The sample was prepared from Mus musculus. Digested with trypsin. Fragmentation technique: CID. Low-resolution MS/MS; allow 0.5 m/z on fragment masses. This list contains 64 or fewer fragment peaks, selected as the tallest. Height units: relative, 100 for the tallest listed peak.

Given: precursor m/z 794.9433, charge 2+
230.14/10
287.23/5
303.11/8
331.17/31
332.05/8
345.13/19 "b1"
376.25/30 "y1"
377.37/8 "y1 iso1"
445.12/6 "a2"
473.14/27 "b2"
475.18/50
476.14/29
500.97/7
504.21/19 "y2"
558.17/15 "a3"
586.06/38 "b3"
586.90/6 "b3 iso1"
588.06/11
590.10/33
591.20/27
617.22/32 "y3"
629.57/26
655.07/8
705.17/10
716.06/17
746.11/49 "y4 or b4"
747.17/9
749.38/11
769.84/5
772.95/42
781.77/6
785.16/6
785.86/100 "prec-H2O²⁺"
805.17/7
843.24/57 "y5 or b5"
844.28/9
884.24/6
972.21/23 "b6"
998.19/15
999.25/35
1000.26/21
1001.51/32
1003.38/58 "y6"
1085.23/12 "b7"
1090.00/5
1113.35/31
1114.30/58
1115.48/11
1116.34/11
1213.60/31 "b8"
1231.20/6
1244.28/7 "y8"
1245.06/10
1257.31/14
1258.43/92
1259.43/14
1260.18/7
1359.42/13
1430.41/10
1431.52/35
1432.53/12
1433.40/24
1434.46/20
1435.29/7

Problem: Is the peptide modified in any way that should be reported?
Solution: Yes. The peptide carries the following: a TMT 6/10/11-plex tag on the N-terminus, carbamidomethylation on C4 and a TMT 6/10/11-plex tag on K9.

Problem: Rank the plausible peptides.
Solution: {"[+229.1629]-DQIC[+57.0215]PEIQK[+229.1629]": "confident, 99%"}

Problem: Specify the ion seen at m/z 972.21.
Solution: m/z 972.21: b6, the first 6 residues (DQICPE), charge 1+.